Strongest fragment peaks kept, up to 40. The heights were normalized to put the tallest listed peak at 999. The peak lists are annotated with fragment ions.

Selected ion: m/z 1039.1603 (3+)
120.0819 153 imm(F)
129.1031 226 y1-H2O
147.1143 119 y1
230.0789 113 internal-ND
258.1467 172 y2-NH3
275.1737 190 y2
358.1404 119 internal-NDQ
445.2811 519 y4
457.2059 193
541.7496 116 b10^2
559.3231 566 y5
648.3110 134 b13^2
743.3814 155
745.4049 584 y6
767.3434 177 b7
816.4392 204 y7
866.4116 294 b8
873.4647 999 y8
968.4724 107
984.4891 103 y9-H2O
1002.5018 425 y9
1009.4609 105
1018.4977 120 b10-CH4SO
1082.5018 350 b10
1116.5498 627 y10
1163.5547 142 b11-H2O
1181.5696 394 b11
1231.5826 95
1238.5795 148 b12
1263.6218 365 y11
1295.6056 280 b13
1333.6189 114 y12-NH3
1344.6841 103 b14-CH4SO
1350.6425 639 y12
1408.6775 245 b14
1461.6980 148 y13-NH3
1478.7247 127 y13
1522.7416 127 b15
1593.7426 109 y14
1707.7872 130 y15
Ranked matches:
1. ATFKDGM[Oxidation]VTDVGGINDQSFNEGAWNGLQK (99%)
Modified residues: oxidation on M7; Formula: C134H203N37O47S; Error: +7.6 ppm; Bond coverage: 20 of 28; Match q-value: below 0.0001; From protein: Basic membrane protein (DEACI_0588, A0A8S0XX55); Protein positions: 38-66; Protein's organism: Acididesulfobacillus acetoxydans; Measured neutral mass: 3114.459 Da; Order taken from the database: A1-M7, T9-D10, G26-L27

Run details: The biological material was derived from Acididesulfobacillus acetoxydans. Experimental condition: strain: DSM 29876; material: cells; medium: anoxic basal medium with glycerol and yeast extract; time: mid-exponential phase; treatment: nitrate as electron acceptor (20 mM nitrate). enzyme=trypsin. Instrument and fragmentation method: Orbitrap Exploris 480, HCD.